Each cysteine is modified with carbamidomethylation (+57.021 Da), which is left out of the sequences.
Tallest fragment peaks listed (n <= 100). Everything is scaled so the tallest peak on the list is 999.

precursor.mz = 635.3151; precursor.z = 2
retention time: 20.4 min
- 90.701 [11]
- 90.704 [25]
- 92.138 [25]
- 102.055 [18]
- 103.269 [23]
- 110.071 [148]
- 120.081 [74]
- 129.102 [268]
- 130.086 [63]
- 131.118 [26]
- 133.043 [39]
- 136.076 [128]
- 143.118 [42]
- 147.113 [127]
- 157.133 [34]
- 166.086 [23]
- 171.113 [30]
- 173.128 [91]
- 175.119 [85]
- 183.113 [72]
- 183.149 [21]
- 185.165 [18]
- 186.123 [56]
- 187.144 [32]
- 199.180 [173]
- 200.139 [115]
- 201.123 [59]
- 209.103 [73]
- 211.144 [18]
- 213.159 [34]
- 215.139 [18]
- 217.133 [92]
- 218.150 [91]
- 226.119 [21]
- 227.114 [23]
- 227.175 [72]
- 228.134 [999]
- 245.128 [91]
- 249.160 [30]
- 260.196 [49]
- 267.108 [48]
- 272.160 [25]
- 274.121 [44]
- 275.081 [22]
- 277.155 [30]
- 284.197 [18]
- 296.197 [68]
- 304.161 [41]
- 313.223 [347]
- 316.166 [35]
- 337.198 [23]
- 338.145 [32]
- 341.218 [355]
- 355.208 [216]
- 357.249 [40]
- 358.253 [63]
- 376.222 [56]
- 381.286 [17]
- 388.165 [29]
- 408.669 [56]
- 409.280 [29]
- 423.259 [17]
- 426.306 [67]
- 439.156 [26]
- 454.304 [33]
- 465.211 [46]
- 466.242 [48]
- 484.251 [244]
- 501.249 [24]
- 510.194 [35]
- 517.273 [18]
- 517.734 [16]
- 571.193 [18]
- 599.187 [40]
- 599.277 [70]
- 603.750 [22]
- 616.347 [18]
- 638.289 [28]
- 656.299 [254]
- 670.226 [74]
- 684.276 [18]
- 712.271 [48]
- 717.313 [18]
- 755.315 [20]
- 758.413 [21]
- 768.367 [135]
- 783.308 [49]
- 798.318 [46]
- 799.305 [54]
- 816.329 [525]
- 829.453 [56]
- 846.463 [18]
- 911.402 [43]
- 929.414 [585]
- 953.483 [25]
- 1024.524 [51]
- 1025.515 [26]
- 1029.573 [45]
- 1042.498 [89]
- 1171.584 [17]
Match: GGLILCGN(+0.98)EHAK, 99%
Mods: deamidation on N8
Monoisotopic mass: 1268.6183 Da
Share of listed intensity explained: 72%
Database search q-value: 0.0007
From protein: Serine hydroxymethyltransferase (glyA, A3DEB1)
Observed mass: 1268.616 Da
Order not shown by the fragments: G1-L3
Assigned peaks: immonium E at 102.06 | immonium H at 110.07 | y1-H2O at 129.10 | y1-NH3 at 130.09 | immonium C(cam) at 133.04 | internal-GL-CO at 143.12 | y1 at 147.11 | internal-GL at 171.11 | internal-LI-CO at 199.18 | a3 at 200.14 | y2-NH3 at 201.12 | internal-HA at 209.10 | y2 at 218.15 | internal-LI at 227.18 | b3 at 228.13 | internal-EH at 267.11 | internal-LC at 274.12 | internal-GLI at 284.20 | a4 at 313.22 | y3-H2O at 337.20 | internal-EHA at 338.15 | b4 at 341.22 | y3 at 355.21 | y7++ at 408.67 | a5 at 426.31 | internal-GN(+0.98)EH at 439.16 | b5 at 454.30 | y8++ at 465.21 | y4-H2O at 466.24 | y4 at 484.25 | b10-H2O++ at 517.73 | y5 at 599.28 | y6-H2O at 638.29 | y6 at 656.30 | b8-H2O at 768.37 | y7-H2O at 798.32 | y7-NH3 at 799.31 | y7 at 816.33 | y8-H2O at 911.40 | y8 at 929.41 | y9 at 1042.50

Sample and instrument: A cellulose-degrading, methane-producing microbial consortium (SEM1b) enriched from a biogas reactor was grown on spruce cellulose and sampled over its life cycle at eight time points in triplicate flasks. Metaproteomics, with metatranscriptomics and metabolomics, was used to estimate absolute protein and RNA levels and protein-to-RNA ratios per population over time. Sample details: organism: SEM1b microbial consortium (Ruminiclostridium thermocellum, Coprothermobacter proteolyticus, Methanothermobacter thermautotrophicus and others); material: cells from culture; medium: spruce cellulose medium; time: 23 h. Digestion protease: trypsin. The instrument in this experiment was Q Exactive; ions were fragmented by HCD.